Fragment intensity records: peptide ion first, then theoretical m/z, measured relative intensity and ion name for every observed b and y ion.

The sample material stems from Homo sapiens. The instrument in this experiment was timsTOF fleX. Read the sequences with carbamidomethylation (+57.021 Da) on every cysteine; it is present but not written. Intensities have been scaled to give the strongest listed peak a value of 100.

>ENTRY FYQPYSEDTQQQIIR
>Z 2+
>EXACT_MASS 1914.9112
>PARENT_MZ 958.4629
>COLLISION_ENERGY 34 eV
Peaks
439.1976 = 100 = b3
915.3883 = 74 = b7
657.4042 = 70 = y5
529.3456 = 65 = y4
311.1390 = 63 = b2
1477.7281 = 52 = y12
1131.4629 = 44 = b9
886.5105 = 44 = y7
699.3137 = 40 = b5
1628.7228 = 40 = b13
1380.6754 = 39 = y11
1259.5215 = 33 = b10
786.3457 = 31 = b6
1001.5374 = 22 = y8
END

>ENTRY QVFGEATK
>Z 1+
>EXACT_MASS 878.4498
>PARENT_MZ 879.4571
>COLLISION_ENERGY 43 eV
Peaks
505.2617 = 100 = y5
652.3301 = 88 = y6
751.3985 = 79 = y7
561.2667 = 60 = b5
448.2402 = 41 = y4
632.3038 = 19 = b6
END

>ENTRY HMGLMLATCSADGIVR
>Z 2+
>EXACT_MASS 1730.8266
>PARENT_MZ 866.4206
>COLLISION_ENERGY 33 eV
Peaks
683.3367 = 100 = b6
444.2929 = 78 = y4
877.4196 = 30 = y8
978.4673 = 25 = y9
754.3738 = 12 = b7
END

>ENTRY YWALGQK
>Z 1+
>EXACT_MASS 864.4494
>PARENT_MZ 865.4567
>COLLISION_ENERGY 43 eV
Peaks
516.3140 = 100 = y5
445.2769 = 42 = y4
534.2711 = 42 = b4
350.1499 = 40 = b2
421.1870 = 36 = b3
591.2925 = 21 = b5
702.3933 = 16 = y6
END

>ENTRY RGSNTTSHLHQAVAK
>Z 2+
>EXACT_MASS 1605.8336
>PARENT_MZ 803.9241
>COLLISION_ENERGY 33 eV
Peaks
516.3140 = 100 = y5
1450.7397 = 96 = y14
841.3911 = 69 = b8
1091.5956 = 69 = y10
516.2525 = 68 = b5
653.3729 = 49 = y6
1091.5341 = 38 = b10
954.4752 = 31 = b9
1290.6298 = 13 = b12
END

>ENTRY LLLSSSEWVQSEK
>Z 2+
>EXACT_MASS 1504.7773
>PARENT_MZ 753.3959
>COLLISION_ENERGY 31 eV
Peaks
363.1874 = 100 = y3
590.3144 = 90 = y5
227.1754 = 86 = b2
730.3981 = 81 = b7
340.2595 = 70 = b3
1166.5323 = 64 = y10
427.2915 = 60 = b4
1079.5004 = 52 = y9
776.3937 = 40 = y6
992.4683 = 38 = y8
905.4363 = 36 = y7
1279.6165 = 27 = y11
END

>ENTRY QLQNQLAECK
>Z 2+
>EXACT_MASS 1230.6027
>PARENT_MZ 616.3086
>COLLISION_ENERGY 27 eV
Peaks
507.2232 = 100 = y4
307.1435 = 77 = y2
242.1499 = 70 = b2
990.4673 = 70 = y8
620.3073 = 64 = y5
484.2514 = 62 = b4
436.1860 = 56 = y3
862.4088 = 49 = y7
725.3940 = 47 = b6
925.4738 = 41 = b8
748.3658 = 39 = y6
1103.5514 = 36 = y9
612.3100 = 34 = b5
END

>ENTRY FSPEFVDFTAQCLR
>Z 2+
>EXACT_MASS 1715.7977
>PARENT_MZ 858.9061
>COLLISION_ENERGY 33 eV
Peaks
748.3770 = 100 = y6
707.3399 = 87 = b6
1010.4724 = 85 = y8
461.2031 = 84 = b4
647.3293 = 84 = y5
448.2337 = 79 = y3
1109.5408 = 55 = y9
895.4454 = 52 = y7
1141.5200 = 45 = b10
608.2715 = 43 = b5
969.4352 = 42 = b8
576.2922 = 34 = y4
1070.4829 = 33 = b9
822.3668 = 29 = b7
332.1605 = 20 = b3
1482.7046 = 18 = y12
1256.6093 = 6 = y10
END

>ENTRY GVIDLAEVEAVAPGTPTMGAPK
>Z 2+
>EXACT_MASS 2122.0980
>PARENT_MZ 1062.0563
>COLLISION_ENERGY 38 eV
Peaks
956.4870 = 100 = y10
1167.6256 = 99 = b12
701.3651 = 90 = y7
926.4829 = 79 = b9
698.3719 = 74 = b7
1027.5240 = 62 = y11
1096.5885 = 62 = b11
315.2027 = 57 = y3
797.4404 = 52 = b8
1422.7474 = 41 = b15
569.3293 = 38 = b6
997.5201 = 28 = b10
1197.6296 = 12 = y13
802.4128 = 10 = y8
1126.5925 = 10 = y12
END

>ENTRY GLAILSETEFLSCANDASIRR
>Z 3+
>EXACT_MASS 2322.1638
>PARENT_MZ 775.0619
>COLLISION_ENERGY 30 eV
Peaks
984.9758 = 100 = y17²⁺
884.9178 = 99 = y15²⁺
928.4338 = 87 = y16²⁺
355.2340 = 67 = b4
769.8726 = 61 = y13²⁺
785.4404 = 49 = b8
575.2751 = 44 = y10²⁺
555.3501 = 42 = b6
1041.5178 = 37 = y18²⁺
705.3513 = 34 = y12²⁺
820.3965 = 31 = y14²⁺
717.4002 = 29 = y6
684.3926 = 28 = b7
468.3181 = 25 = b5
1077.0364 = 25 = y19²⁺
1133.5785 = 17 = y20²⁺
END

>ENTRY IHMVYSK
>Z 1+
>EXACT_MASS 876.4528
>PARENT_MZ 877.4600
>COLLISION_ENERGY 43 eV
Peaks
731.3545 = 100 = b6
481.2592 = 90 = b4
644.3225 = 75 = b5
382.1907 = 52 = b3
764.3760 = 49 = y6
496.2766 = 42 = y4
627.3171 = 40 = y5
397.2082 = 36 = y3
END

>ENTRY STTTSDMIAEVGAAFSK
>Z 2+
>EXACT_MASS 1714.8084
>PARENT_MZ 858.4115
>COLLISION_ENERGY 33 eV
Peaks
580.3090 = 100 = y6
837.3658 = 57 = b8
381.2133 = 47 = y3
1136.5140 = 45 = b11
1037.4456 = 41 = b10
879.4570 = 39 = y9
593.2413 = 37 = b6
523.2875 = 33 = y5
908.4030 = 28 = b9
1325.6406 = 26 = y13
452.2504 = 25 = y4
724.2818 = 24 = b7
679.3774 = 22 = y7
1123.5817 = 19 = y11
1238.6085 = 13 = y12
391.1823 = 13 = b4
992.5411 = 13 = y10
1264.5725 = 13 = b13
808.4199 = 6 = y8
END

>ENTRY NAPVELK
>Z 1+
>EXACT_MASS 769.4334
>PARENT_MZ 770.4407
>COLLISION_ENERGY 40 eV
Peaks
488.3079 = 100 = y4
389.2395 = 85 = y3
624.3351 = 80 = b6
585.3607 = 78 = y5
511.2511 = 61 = b5
656.3978 = 61 = y6
END

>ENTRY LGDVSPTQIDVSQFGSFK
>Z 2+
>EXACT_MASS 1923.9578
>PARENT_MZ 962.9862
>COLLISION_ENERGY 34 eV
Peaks
798.3992 = 100 = b8
385.2082 = 85 = b4
1127.5731 = 81 = y10
800.3937 = 70 = y7
438.2347 = 66 = y4
472.2402 = 63 = b5
911.4833 = 59 = b9
1255.6317 = 36 = y11
1125.5786 = 33 = b11
END